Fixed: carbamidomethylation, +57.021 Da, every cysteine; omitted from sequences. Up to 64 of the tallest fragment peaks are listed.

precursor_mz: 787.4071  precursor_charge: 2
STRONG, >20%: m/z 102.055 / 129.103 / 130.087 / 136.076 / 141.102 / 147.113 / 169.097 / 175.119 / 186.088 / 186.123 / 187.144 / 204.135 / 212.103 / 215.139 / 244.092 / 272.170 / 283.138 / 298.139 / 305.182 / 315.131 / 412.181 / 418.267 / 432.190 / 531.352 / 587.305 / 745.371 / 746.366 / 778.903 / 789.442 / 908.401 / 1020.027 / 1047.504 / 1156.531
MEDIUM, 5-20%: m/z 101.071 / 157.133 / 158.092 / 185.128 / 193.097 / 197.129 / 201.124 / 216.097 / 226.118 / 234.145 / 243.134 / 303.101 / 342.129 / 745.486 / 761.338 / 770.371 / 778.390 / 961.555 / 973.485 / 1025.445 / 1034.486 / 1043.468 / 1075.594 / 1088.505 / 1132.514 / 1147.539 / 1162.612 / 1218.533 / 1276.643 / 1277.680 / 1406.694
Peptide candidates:
* PAENSNSETIIITGK - 99%
Modifications: none
Elemental formula: C66H112N18O26
Precursor error: +0.1 ppm
Share of listed intensity explained: 46%
Bonds covered: 11 of 14
Protein match: Vigilin (HDLBP, Q00341)
Protein positions: 618-632
Taxon: Homo sapiens
Residues the ladder does not order: P1-A2, S7-E8, T9-I10
Fragment ions: y(3) at 305.182, b(2) at 169.097, a(2) at 141.102, y(1)-H2O at 129.103, y(4) at 418.267, y(1) at 147.113, y(2) at 204.135, precursor-NH3 2+ at 778.903, b(3) at 298.139, internal-AEN at 315.131, y(1)-NH3 at 130.087, y(5) at 531.352, b(4) at 412.181, E immonium at 102.055, y(2)-H2O at 186.123, y(10) at 1075.594, y(7) at 745.486, b(10)-H2O at 1025.445, b(10) at 1043.468, y(9) at 961.555

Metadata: The sample was sourced from Homo sapiens. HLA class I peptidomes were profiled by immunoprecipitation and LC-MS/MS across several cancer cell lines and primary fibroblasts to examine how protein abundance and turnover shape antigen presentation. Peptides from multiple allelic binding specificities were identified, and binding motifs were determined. Sample conditions: material: cells; extract: HLA class I bound peptides (immunoprecipitation); fraction: SCX fraction 1. Fragmentation was carried out by HCD.